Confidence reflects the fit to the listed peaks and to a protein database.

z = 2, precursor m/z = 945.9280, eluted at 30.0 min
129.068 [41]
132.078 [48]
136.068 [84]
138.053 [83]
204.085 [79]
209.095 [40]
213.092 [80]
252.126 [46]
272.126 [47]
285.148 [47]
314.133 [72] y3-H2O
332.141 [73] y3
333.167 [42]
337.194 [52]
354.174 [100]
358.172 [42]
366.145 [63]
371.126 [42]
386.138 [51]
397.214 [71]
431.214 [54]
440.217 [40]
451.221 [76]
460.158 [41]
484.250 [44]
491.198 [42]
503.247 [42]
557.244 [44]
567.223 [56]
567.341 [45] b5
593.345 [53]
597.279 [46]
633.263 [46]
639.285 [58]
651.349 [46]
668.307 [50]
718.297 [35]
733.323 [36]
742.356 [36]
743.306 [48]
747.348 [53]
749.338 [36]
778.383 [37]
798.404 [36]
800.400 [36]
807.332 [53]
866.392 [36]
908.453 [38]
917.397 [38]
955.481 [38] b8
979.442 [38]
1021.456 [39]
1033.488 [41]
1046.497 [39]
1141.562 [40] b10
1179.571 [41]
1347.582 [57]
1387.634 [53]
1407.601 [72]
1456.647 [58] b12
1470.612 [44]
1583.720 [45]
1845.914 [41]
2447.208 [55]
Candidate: KPDLIWSDGEWECPDT (very likely)
PTMs: none; Monoisotopic mass: 1889.8142 Da; From protein: Tissue alpha-L-fucosidase (FUCA1, P04066); Measured neutral mass: 1889.841 Da; Residues whose order the peaks leave open: K1-I5, W6-D8, G9-E10, W11-E12, P14-T16

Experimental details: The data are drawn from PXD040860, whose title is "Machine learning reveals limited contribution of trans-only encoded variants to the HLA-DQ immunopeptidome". Organism: Homo sapiens. Conditions of this sample: run type: fraction series; strain: IHW09023; material: HLA-homozygous B lymphoblastoid cells; medium: RPMI with 15% fetal bovine serum and sodium pyruvate; extract: HLA-DQ-bound peptides (SPVL3 antibody affinity eluate); fraction: RP-HPLC fraction 23. Protease treatment was omitted before the peptides were measured. Instrument = TripleTOF 5600.